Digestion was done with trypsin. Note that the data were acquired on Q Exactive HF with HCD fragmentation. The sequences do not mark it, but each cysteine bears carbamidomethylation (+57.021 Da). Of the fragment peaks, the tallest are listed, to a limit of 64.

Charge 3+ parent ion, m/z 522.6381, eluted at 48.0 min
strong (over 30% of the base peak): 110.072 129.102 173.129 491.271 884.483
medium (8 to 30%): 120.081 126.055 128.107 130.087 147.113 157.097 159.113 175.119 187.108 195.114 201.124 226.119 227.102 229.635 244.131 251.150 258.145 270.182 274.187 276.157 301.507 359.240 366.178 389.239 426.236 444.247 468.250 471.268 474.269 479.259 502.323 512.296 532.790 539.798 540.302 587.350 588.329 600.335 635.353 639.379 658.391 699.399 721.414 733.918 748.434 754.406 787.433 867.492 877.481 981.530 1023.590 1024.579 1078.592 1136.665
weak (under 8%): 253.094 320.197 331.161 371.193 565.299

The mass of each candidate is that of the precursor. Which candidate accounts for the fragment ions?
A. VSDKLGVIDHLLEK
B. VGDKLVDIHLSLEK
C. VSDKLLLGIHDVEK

Candidate A. How many b and y ions does each candidate match? 16 for A, 5 for B and 7 for C.

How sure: very strong, 99%
Assignments:
147.113 → y1
276.157 → y2
389.239 → y3
502.323 → y4
639.379 → y5
320.197 → y5 2+
754.406 → y6
867.492 → y7
1023.590 → y9
512.296 → y9 2+
1136.665 → y10
733.918 → y13 2+
187.108 → b2
600.335 → b6
699.399 → b7
532.790 → b10 2+
129.102 → y1-H2O
130.087 → y1-NH3
258.145 → y2-H2O
159.113 → a2
270.182 → internal LGV
331.161 → internal SDK
366.178 → internal IDH
444.247 → internal SDKL
479.259 → internal IDHL
110.072 → imm H
Probably co-isolated: SITSPPPPEALDALR/3 at m/z 521.95, with y1 175.119, b2 201.124, y3 359.240, y4 474.269, y5 587.350, y6 658.391, y7 787.433, y8 884.483, y9 981.530, y10 1078.592